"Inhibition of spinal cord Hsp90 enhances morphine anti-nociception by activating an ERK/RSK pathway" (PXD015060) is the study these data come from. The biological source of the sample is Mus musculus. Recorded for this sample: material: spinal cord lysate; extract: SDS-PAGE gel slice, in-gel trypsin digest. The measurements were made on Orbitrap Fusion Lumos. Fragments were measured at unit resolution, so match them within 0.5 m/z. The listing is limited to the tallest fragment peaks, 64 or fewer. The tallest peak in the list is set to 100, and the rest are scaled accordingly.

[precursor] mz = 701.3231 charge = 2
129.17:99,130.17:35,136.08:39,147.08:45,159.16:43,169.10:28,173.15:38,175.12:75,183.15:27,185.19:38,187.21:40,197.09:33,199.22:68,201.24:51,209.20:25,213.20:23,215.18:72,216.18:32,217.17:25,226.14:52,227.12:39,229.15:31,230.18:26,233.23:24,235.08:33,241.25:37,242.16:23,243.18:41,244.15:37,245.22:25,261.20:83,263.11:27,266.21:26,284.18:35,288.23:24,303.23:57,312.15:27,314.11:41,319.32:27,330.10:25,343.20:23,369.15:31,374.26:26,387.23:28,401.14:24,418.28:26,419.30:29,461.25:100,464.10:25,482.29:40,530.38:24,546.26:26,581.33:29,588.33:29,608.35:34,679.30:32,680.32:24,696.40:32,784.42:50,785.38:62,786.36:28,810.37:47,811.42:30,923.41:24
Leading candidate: ESDM(ox)IMAFSINK (confidence 95%)
Molecular formula: C59H96N14O21S2 | Precursor mass error: +0.0 ppm | Bonds covered: 7 of 11 | Protein's organism: Mus musculus
Annotation:
129.17:99 "y1-H2O+",130.17:35 "unknown",136.08:39 "unknown",147.08:45 "y1+",159.16:43 "unknown",169.10:28 "unknown",173.15:38 "unknown",175.12:75 "unknown",183.15:27 "unknown",185.19:38 "unknown",187.21:40 "unknown",197.09:33 "unknown",199.22:68 "unknown",201.24:51 "unknown",209.20:25 "unknown",213.20:23 "unknown",215.18:72 "unknown",216.18:32 "unknown",217.17:25 "unknown",226.14:52 "unknown",227.12:39 "unknown",229.15:31 "unknown",230.18:26 "unknown",233.23:24 "unknown",235.08:33 "unknown",241.25:37 "unknown",242.16:23 "unknown",243.18:41 "y2-H2O+",244.15:37 "unknown",245.22:25 "unknown",261.20:83 "y2+",263.11:27 "unknown",266.21:26 "unknown",284.18:35 "unknown",288.23:24 "unknown",303.23:57 "unknown",312.15:27 "unknown",314.11:41 "b3-H2O+",319.32:27 "unknown",330.10:25 "unknown",343.20:23 "unknown",369.15:31 "unknown",374.26:26 "y3+",387.23:28 "unknown",401.14:24 "unknown",418.28:26 "unknown",419.30:29 "unknown",461.25:100 "y4+",464.10:25 "unknown",482.29:40 "unknown",530.38:24 "unknown",546.26:26 "unknown",581.33:29 "unknown",588.33:29 "unknown",608.35:34 "y5+",679.30:32 "y6+",680.32:24 "unknown",696.40:32 "unknown",784.42:50 "unknown",785.38:62 "unknown",786.36:28 "unknown",810.37:47 "y7+",811.42:30 "y7+ 13C",923.41:24 "y8+ or b8-H2O+"